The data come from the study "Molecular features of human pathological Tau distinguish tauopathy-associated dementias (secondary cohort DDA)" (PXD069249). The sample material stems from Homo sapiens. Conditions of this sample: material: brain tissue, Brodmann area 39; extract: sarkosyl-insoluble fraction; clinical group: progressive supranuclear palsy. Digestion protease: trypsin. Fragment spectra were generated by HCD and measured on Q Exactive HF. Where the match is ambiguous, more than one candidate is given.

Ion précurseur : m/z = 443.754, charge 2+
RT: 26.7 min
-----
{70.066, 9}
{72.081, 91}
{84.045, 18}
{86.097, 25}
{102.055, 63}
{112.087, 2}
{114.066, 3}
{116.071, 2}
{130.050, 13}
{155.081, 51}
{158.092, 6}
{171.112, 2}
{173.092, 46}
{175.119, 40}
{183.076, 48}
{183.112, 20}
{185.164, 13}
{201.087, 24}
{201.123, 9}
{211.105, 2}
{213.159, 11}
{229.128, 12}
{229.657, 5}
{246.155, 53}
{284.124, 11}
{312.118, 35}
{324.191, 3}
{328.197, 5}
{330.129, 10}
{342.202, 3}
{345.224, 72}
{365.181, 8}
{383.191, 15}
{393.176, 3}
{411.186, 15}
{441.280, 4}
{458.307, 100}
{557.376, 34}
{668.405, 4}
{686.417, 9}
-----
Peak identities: y4 (458.307); V immonium (72.081); y3 (345.224); a1 (102.055); y2 (246.155); b2-H2O (183.076); a2 (173.092); y1 (175.119); b3-H2O (312.118); y5 (557.376); L/I immonium (86.097); b2 (201.087); E-H2O immonium (84.045); b4-H2O (411.186); int. VL-CO (185.164); y2-NH3 (229.128); int. VL (213.159); b3 (330.129); y6 (686.417); y1-NH3 (158.092); y3-NH3 (328.197); y4²⁺ (229.657); y6-H2O (668.405); y4-NH3 (441.280); int. EVL-H2O (324.191); int. EVL (342.202); int. VA (171.112); R-NH3 immonium (112.087)
Match: EAEVLVAR
Estimated probability: 0.99
Molecular formula: C38H67N11O13
Calculated monoisotopic mass: 885.4920 Da
Matched intensity: 84%
Cleavages seen: 6 of 7
Source protein: Brevican core protein (BCAN, Q96GW7)
Location: 87-94
Protein's organism: Homo sapiens
Neutral mass: 885.493 Da
Stretches of unproven order: E1-A2